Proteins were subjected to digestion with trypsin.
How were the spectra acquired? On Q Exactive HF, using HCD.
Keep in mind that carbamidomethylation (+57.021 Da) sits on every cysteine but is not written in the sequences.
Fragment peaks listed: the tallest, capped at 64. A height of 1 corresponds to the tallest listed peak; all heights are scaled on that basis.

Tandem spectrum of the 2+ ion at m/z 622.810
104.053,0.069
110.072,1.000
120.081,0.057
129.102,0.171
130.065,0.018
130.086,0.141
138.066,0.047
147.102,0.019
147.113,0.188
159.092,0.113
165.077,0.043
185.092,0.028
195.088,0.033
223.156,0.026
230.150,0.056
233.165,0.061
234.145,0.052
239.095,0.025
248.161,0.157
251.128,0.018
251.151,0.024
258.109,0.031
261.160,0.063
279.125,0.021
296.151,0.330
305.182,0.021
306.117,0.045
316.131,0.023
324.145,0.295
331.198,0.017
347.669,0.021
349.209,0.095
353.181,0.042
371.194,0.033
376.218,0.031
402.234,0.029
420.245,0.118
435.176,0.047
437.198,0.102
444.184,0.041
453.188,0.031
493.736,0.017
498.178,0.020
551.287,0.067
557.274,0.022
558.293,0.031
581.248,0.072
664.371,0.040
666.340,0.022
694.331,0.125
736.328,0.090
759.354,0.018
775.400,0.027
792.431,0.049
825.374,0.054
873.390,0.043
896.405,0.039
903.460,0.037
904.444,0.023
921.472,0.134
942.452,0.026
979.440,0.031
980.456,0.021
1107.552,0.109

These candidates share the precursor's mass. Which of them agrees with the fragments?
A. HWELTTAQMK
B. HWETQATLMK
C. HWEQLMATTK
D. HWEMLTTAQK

C; HWEQLMATTK.

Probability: 99%
Fragment ions: 147.113 (y1), 248.161 (y2), 349.209 (y3), 420.245 (y4), 551.287 (y5), 664.371 (y6), 792.431 (y7), 921.472 (y8), 1107.552 (y9), 324.145 (b2), 453.188 (b3), 581.248 (b4), 694.331 (b5), 347.669 (b5²⁺), 825.374 (b6), 896.405 (b7), 129.102 (y1-H2O), 130.086 (y1-NH3), 230.150 (y2-H2O), 331.198 (y3-H2O), 402.234 (y4-H2O), 775.400 (y7-NH3), 903.460 (y8-H2O), 904.444 (y8-NH3), 435.176 (b3-H2O), 979.440 (b8-H2O), 296.151 (a2), 666.340 (a5), 258.109 (internal EQ), 316.131 (internal WE), 353.181 (internal EQL-H2O), 371.194 (internal EQL), 557.274 (internal WEQL), 104.053 (Imm-M), 110.072 (Imm-H), 159.092 (Imm-W)